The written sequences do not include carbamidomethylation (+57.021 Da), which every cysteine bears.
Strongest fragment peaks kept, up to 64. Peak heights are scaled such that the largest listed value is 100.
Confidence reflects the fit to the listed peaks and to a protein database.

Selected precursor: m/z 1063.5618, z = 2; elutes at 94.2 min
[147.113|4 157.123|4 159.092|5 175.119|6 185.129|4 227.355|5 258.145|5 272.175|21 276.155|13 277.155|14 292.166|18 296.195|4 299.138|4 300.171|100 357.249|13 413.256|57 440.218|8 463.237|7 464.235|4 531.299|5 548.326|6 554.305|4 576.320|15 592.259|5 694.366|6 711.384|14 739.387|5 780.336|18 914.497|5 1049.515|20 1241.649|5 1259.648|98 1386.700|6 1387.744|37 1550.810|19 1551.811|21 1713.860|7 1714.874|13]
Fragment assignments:
y1 +K 147.113
y2 +E 276.155
y5 +NSD 592.259
y7 +TS 780.336
y10 +GLV 1049.515
y12 +PL 1259.648
y13 +K 1387.744
y14 +Y 1550.810
y15 +Y 1713.860
b2 +LW 300.171
b3 +L 413.256
b4 +Y 576.320
b5 +Y 739.387
y2-H2O 258.145
y12-H2O 1241.649
a2 272.175
a4 548.326
a5 711.384
internal-LY 277.155
internal-YK 292.166
internal-LYY 440.218
internal-WLY 463.237
W immonium 159.092
y14 isotope 1551.811
y15 isotope 1714.874
ID: LWLYYKPLGLVTSNSDEK
Confidence: very strong
Molecular formula: C100H152N22O29 | Theoretical neutral mass: 2125.1096 Da | Mass error: -0.2 ppm | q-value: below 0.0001 | Protein: Pseudouridine synthase (Pden_4142, A1B9L2) | Organism: Paracoccus denitrificans | Neutral mass: 2125.109 Da | Order not shown by the fragments: L1-W2, P7-L8, G9-V11, T12-S13, N14-D16

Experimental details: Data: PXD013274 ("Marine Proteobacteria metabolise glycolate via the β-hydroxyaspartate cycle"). Sample from Paracoccus denitrificans PD1222. Recorded for this sample: strain: PD1222; material: cells; time: mid-exponential phase; extract: SDS lysate, tryptic peptides (SP3). Enzyme used for proteolysis: trypsin. The instrument was Q Exactive.